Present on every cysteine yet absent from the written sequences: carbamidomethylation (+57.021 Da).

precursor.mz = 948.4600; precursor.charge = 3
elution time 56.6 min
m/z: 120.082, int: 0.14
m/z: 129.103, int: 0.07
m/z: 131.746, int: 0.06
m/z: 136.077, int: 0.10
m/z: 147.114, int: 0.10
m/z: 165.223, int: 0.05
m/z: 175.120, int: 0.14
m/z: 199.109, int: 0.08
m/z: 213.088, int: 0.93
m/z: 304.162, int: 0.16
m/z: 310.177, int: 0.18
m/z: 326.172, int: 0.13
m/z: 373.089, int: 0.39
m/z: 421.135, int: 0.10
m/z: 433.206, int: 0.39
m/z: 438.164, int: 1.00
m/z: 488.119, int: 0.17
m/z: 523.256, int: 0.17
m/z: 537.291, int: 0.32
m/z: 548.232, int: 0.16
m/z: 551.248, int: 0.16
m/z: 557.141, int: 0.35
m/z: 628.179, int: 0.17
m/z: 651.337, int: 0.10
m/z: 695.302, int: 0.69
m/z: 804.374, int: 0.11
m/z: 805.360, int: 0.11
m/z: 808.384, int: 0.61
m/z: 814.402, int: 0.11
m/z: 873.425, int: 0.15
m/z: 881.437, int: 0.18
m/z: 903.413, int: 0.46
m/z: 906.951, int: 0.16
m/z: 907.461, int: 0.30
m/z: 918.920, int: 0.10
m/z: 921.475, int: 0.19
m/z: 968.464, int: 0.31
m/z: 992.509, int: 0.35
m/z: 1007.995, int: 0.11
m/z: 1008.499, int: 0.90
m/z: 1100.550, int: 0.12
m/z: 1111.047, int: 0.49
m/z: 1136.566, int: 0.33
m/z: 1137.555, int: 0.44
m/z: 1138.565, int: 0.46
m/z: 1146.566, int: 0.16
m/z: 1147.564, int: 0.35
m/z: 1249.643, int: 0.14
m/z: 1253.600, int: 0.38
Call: PSEIDPRENPDLACLQSIIFDEER (prob. 90%)
Calculated mass: 2842.3443 Da
Share of listed intensity explained: 30%
Protein: Tetratricopeptide repeat protein 4 (TTC4, O95801)
Organism: Homo sapiens
Matched peaks: 1008.499 y8, 695.302 y5, 808.384 y6, 433.206 y3, 1136.566 y9, 921.475 y7, 548.232 y4, 304.162 y2, 1249.643 y10, 120.082 immonium F, 175.120 y1, 326.172 internal IDP
Probable second peptide in the scan: EDEDSASEGLGELFLDGLSTENPHGAR (3+, m/z 949.09): 537.291 y5, 651.337 y6, 968.464 y9, 1138.565 y11

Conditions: Taxonomy: Homo sapiens. Precursors were fragmented using HCD.